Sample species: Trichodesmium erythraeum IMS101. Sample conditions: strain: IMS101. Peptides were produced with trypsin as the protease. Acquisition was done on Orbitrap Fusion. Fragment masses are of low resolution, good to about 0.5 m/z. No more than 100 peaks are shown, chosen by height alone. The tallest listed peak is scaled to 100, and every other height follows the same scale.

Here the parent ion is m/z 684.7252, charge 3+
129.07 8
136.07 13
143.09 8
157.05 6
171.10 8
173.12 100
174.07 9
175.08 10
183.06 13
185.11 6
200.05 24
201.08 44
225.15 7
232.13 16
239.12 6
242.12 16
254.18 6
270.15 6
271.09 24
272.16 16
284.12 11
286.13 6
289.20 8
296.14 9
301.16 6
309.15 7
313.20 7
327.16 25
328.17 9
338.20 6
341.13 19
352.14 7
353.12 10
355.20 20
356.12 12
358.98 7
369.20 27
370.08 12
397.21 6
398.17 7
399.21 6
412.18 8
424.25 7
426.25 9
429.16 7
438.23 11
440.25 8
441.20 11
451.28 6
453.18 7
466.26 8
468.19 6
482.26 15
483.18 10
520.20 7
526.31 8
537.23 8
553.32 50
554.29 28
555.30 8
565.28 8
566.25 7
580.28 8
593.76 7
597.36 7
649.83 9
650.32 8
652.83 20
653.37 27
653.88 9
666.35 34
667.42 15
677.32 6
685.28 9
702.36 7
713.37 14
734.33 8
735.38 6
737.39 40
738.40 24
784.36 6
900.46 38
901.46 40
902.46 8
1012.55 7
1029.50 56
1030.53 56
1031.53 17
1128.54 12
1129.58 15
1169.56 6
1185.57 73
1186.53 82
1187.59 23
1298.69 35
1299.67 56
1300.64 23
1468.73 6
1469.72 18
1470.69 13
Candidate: TVAQALGILGVEYAIALHGR
Match confidence: 99%
Formula: C93H154N26O26
Explained intensity: 41%
Cleavages seen: 14 of 19
Organism: Trichodesmium erythraeum
Neutral mass: 2051.154 Da
Residues whose order the peaks leave open: T1-V2, A3-L6, G7-I8
Assigned peaks: y1+ 175.08, y2+ 232.13, y3+ 369.20, y3++ 185.11, y4+ 482.26, y5+ 553.32, y6+ 666.35, y7+ 737.39, y8+ 900.46, y9+ 1029.50, y10+ 1128.54, y10++ 565.28, y11+ 1185.57, y12+ 1298.69, y12++ 649.83, y14+ 1468.73, b2+ 201.08, y1-H2O+ 157.05, y3-NH3+ 352.14, y9-NH3+ 1012.55, b2-H2O+ 183.06, b3-H2O+ 254.18, b5-H2O+ 453.18, a2+ 173.12, imm Y 136.07, y6+ M+1 667.42, y7+ M+1 738.40